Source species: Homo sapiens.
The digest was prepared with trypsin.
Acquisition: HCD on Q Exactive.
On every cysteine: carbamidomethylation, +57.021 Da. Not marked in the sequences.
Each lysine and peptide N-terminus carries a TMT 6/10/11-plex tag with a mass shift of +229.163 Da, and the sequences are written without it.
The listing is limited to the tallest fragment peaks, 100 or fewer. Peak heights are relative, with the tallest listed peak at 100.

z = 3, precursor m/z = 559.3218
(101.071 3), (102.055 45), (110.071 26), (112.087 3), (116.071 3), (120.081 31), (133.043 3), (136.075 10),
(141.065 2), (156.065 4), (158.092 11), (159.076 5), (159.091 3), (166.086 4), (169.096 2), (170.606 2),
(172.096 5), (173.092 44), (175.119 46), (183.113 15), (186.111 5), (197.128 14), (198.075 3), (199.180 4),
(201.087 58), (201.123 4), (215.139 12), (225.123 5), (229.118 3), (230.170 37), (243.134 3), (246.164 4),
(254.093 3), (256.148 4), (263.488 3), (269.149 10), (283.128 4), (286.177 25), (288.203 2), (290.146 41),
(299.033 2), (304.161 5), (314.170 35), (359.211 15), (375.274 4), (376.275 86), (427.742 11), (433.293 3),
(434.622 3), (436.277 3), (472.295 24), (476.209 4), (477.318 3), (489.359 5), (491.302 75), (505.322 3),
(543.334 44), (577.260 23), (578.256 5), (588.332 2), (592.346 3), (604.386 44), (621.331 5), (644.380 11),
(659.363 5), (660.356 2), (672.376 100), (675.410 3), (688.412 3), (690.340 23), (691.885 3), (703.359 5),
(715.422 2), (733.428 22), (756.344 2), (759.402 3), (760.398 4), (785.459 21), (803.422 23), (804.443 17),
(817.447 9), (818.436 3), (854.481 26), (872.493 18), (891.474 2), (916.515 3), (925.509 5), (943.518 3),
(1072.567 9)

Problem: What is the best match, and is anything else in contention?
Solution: ELAELSAELDK - 99%

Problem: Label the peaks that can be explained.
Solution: 102.055 = imm. E; 230.170 = cleaved tag; 314.170 = internal LAE; 359.211 = b1; 376.275 = y1; 472.295 = b2; 491.302 = y2; 543.334 = b3; 604.386 = y3; 644.380 = a4; 672.376 = b4; 715.422 = y4-H2O; 733.428 = y4; 785.459 = b5; 854.481 = b6-H2O; 872.493 = b6; 1072.567 = b8